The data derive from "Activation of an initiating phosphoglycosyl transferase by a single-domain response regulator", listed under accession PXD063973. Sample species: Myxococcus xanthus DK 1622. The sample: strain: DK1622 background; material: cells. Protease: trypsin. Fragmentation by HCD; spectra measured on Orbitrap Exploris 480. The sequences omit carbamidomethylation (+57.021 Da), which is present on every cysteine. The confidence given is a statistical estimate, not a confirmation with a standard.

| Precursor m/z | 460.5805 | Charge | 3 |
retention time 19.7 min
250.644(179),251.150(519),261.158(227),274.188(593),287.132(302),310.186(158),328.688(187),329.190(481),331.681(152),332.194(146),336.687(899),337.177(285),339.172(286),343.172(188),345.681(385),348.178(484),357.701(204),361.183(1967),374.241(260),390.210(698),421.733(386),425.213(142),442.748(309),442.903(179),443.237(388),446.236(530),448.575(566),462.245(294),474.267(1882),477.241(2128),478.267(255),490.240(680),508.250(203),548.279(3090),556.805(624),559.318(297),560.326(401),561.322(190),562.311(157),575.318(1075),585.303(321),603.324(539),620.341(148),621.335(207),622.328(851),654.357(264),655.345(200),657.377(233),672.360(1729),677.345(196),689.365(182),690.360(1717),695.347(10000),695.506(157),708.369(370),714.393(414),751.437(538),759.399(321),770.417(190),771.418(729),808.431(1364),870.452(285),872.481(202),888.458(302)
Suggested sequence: EQLHLSPTLEGR (confidence 99%)
PTMs: none
Elemental formula: C59H98N18O20
Theoretical neutral mass: 1378.7205 Da
Mass error: -0.6 ppm
Matched intensity: 30%
Bond coverage: 6 of 11
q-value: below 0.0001
Order not fixed by the main ion series: E1-H4, E10-R12
Assigned peaks:
336.69  y6++
343.17  y3-H2O
345.68  b6-H2O++
361.18  y3
474.27  y4
490.24  b4-H2O
508.25  b4
575.32  y5
603.32  b5-H2O
621.34  b5
654.36  y6-H2O
655.35  y6-NH3
672.36  y6
690.36  b6-H2O
708.37  b6
759.40  y7
872.48  y8
888.46  b8-H2O
Likely interfering peptide: ILFASGSAR/2 at m/z 461.26, with b3 374.24, y4 390.21, y5 477.24, y6 548.28, y7 695.35, y8 808.43